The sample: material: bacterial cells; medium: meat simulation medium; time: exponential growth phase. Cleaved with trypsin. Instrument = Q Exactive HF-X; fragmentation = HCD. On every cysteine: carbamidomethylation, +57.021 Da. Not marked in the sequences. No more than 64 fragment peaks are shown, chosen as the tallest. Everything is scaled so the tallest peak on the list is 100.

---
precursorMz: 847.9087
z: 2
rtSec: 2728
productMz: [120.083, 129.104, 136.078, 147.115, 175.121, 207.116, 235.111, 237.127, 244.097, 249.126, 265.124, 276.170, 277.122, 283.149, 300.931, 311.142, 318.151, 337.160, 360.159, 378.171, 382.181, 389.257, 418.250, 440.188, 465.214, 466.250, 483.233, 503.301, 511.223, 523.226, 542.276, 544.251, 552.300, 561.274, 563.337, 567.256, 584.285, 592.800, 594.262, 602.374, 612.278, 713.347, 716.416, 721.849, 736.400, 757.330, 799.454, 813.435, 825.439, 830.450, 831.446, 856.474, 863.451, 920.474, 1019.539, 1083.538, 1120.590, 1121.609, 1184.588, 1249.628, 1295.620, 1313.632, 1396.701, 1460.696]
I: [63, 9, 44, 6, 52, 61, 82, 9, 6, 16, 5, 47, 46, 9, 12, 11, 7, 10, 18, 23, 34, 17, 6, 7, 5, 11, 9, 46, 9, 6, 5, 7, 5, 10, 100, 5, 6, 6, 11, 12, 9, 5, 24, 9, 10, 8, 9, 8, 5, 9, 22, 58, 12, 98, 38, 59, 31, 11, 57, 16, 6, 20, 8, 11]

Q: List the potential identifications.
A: AYFETYGM(+15.99)NVNITR, 99%

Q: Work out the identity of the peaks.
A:
120.083 → F immonium
136.078 → Y immonium
175.121 → y1
207.116 → a2
235.111 → b2
237.127 → internal-TY-CO
249.126 → internal-FE-CO
265.124 → internal-TY
276.170 → y2
277.122 → internal-FE
283.149 → internal-YF-CO
311.142 → internal-YF
360.159 → internal-FET-H2O
378.171 → internal-FET
382.181 → b3
389.257 → y3
440.188 → internal-YFE
483.233 → a4
503.301 → y4
511.223 → b4
542.276 → y9²⁺
584.285 → y10-NH3²⁺
592.800 → y10²⁺
594.262 → b5-H2O
602.374 → y5
612.278 → b5
716.416 → y6
721.849 → y12-H2O²⁺
757.330 → b6-H2O
799.454 → y7-CH4SO
856.474 → y8-CH4SO
863.451 → y7
920.474 → y8
1019.539 → y9-CH4SO
1083.538 → y9
1120.590 → y10-CH4SO
1184.588 → y10
1249.628 → y11-CH4SO
1295.620 → y11-H2O
1313.632 → y11
1396.701 → y12-CH4SO
1460.696 → y12

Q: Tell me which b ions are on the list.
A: b2, b3, b4 and b5.

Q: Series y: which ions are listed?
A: y1, y2, y3, y4, y5, y6, y7, y8, y9, y10, y11 and y12.

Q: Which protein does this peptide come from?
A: dTDP-glucose 4,6-dehydratase (rfbB, A0AAW9K6B7, Carnobacterium maltaromaticum), residues 163 to 176.

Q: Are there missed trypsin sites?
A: Missed sites: 0.